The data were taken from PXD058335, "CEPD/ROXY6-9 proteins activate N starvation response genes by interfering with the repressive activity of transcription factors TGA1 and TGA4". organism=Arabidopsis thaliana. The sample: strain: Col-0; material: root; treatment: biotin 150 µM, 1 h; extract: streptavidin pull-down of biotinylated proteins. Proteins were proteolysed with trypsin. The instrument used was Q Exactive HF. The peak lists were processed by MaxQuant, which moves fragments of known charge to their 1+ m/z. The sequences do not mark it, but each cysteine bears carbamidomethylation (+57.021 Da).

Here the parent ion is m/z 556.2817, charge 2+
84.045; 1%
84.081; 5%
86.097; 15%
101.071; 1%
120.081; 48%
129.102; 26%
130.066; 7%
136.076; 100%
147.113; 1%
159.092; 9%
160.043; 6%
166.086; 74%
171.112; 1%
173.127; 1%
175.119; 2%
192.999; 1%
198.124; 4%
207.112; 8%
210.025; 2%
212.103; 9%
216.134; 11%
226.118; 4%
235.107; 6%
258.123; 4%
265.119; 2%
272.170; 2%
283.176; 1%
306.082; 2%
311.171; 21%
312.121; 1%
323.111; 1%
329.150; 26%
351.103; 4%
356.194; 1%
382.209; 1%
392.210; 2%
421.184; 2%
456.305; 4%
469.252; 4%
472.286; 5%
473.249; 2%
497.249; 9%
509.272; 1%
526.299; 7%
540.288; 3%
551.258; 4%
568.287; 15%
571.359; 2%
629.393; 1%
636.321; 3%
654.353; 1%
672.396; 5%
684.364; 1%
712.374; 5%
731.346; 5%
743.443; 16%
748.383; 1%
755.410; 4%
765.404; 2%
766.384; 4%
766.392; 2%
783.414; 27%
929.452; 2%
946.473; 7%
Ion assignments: y1 +F = 166.086 | y2 +Y = 329.150 | b2 +SK = 216.134 | b5 +PNV = 526.299 | b6 +W = 712.374 | b7 +A = 783.414 | b7(2+) = 392.210 | b8 +Y = 946.473 | b2-18 = 198.124 | b5-17 = 509.272 | b7-18 = 765.404 | b7-17 = 766.392 | b8-17 = 929.452 | int. AY-28 = 207.112 | int. PN = 212.103 | int. AY = 235.107 | int. WA = 258.123 | int. PNV = 311.171 | int. WAY = 421.184 | int. PNVW = 497.249 | int. PNVWA = 568.287 | int. PNVWAY = 731.346 | immonium K-17 = 84.081 | immonium F = 120.081 | immonium Y = 136.076 | immonium W = 159.092
Proposed sequence: SKPNVWAYF
Confidence: 98%
Modified residues: none; Bond coverage: 5 of 8; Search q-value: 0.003; Specificity: one end was not made by the enzyme; Order not shown by the fragments: S1-K2, P3-V5